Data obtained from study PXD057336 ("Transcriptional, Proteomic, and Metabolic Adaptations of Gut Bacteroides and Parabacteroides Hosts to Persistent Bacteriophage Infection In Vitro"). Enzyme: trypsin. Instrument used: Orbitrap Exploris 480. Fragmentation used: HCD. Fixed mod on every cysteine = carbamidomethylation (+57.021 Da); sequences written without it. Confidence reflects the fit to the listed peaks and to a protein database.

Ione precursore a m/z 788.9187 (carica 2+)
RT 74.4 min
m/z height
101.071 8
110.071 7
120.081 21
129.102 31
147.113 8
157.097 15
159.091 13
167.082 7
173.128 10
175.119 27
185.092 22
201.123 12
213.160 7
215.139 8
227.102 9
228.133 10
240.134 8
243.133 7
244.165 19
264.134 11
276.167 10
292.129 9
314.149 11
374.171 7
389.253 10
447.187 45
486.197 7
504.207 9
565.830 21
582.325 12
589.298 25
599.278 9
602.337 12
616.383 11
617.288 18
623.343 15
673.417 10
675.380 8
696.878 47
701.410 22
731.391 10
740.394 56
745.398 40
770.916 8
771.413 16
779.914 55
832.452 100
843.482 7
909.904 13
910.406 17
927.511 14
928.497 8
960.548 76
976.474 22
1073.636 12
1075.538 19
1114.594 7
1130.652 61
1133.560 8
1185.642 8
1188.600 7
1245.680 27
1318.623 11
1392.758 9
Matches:
1. PSFDGLKSENIITR (0.99)
Calculated mass: 1575.8257 Da | Error: -1.8 ppm | Bonds covered: 11 of 13 | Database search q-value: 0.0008 | Termini: one end was not made by the enzyme
Interpreted peaks: {"y1": 175.119, "y2": 276.167, "y3": 389.253, "y5": 616.383, "y7": 832.452, "y8": 960.548, "y9": 1073.636, "y10": 1130.652, "y10^2": 565.830, "y11": 1245.680, "y11^2": 623.343, "y12": 1392.758, "y12^2": 696.878, "y13^2": 740.394, "b2": 185.092, "b4": 447.187, "b5": 504.207, "b6": 617.288, "b11": 1188.600, "y13-H2O^2": 731.391, "b2-H2O": 167.082, "b3-H2O": 314.149, "b5-H2O": 486.197, "b6-H2O": 599.278, "a2": 157.097, "a6": 589.298, "precursor-H2O^2": 779.914, "int(IT)": 215.139, "int(NI)": 228.133, "immonium F": 120.081}